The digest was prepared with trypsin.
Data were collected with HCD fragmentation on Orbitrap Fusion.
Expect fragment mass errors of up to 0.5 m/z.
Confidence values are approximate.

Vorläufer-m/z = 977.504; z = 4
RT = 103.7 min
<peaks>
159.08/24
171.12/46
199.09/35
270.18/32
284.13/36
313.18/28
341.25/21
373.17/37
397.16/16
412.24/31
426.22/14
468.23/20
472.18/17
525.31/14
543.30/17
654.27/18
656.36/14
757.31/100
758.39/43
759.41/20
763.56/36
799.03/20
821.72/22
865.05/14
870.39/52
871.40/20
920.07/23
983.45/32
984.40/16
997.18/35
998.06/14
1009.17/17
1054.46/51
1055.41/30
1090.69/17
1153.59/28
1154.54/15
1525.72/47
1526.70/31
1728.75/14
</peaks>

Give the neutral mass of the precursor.
Applying (m/z − 1.00728) × 4 yields 3905.987 Da.

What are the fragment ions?
y2+ +HK = 284.13, y6+ = 757.31, y7+ +L = 870.39, y8+ +I = 983.45, y9+ +A = 1054.46, y10+ +V = 1153.59, y13+ +PFQ = 1525.72, y13++ = 763.56, y14++ +A = 799.03, y18++ = 997.18, b2+ +VV = 199.09, b3+ +A = 270.18, b4+ +A = 341.25, b5+ +A = 412.24, b6+ +I = 525.31, b7+ +E = 654.27, b16+ = 1728.75, b16++ = 865.05, y3-H2O+ = 397.16, a2+ = 171.12, a4+ = 313.18, immonium W = 159.08, y6+ iso1 = 758.39, y7+ iso1 = 871.40, y8+ iso1 = 984.40, y9+ iso1 = 1055.41, y10+ iso1 = 1154.54, y13+ iso1 = 1526.70

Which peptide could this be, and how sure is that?
VVAAAIEQNYDERGIVWPDAIAPFQVAILPMNMHK (prob. 0.99)